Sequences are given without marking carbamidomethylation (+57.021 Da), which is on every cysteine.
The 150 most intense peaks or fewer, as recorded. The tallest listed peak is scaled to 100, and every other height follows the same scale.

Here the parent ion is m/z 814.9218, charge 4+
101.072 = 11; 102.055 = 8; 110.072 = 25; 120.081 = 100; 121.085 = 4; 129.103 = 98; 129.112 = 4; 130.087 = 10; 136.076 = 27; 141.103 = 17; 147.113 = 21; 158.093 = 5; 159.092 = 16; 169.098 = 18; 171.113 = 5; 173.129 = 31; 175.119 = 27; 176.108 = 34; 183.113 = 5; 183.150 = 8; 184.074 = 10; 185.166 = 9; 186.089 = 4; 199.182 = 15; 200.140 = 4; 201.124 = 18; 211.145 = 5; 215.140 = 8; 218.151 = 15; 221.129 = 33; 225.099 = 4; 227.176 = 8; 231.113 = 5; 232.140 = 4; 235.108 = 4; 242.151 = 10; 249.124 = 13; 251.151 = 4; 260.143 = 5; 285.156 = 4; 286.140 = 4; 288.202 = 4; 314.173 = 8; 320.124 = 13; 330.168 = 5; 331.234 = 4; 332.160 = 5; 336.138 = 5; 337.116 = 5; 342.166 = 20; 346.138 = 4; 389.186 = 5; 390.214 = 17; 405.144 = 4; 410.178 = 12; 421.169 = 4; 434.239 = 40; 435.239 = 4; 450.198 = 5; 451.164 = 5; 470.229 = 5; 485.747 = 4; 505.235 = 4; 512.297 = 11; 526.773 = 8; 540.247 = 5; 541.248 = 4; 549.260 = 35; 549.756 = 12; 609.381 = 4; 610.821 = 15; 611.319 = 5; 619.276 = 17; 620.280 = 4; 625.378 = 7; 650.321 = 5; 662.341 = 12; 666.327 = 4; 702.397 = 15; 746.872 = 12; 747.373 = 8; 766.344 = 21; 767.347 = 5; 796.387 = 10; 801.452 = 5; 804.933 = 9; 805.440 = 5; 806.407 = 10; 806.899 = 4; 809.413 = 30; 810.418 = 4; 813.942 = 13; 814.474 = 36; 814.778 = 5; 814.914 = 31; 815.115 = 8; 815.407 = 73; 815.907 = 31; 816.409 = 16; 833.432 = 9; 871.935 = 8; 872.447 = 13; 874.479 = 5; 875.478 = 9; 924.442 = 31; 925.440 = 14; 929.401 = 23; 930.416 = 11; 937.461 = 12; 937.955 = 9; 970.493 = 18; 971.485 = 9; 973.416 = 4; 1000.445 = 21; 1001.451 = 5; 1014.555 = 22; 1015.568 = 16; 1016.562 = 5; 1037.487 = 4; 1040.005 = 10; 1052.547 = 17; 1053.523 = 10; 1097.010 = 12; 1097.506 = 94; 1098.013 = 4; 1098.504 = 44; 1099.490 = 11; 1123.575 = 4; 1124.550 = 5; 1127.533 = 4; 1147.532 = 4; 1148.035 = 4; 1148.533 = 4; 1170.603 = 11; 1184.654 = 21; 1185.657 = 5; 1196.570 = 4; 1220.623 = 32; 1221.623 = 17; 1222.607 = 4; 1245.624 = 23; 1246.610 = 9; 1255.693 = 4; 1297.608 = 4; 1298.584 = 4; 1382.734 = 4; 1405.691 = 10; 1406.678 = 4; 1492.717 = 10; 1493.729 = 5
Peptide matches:
1) MKETAESFLSKPVKNAVVTVPAYFNDSQR, probability 0.90
Theoretical neutral mass: 3255.6598 Da
Mass error: -0.5 ppm
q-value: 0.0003
Organism: Neurospora crassa
Observed mass: 3255.658 Da
Explained peaks: y_1 = 175.119; y_3 = 390.214; y_4 = 505.235; y_5 = 619.276; y_6 = 766.344; y_7 = 929.401; y_8 = 1000.445; y_9 = 1097.506; y_9++ = 549.260; y_10 = 1196.570; y_11 = 1297.608; b_2 = 260.143; b_3 = 389.186; b_9 = 1037.487; b_10 = 1124.550; y_1-NH3 = 158.093; y_9-H2O++ = 540.247; b_3-H2O++ = 186.089; b_12-H2O++ = 666.327; b_16-H2O++ = 872.447; internal NAV = 285.156; internal PAY = 332.160; imm Q = 101.072; imm E = 102.055; imm F = 120.081; imm R = 129.112; imm Y = 136.076; imm F M+1 = 121.085; y_5 M+1 = 620.280; y_6 M+1 = 767.347; y_8 M+1 = 1001.451; y_9 M+1 = 1098.504

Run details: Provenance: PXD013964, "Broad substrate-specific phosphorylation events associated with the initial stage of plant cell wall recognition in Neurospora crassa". Species of origin: Neurospora crassa. Experimental condition: strain: FGSC 2489; genotype: wild type; medium: Vogel's salts, pre-grown on 2% sucrose; treatment: D-xylose; dose: 2 mM; time: 2 minute. Cleaved with trypsin. Instrument = Q Exactive.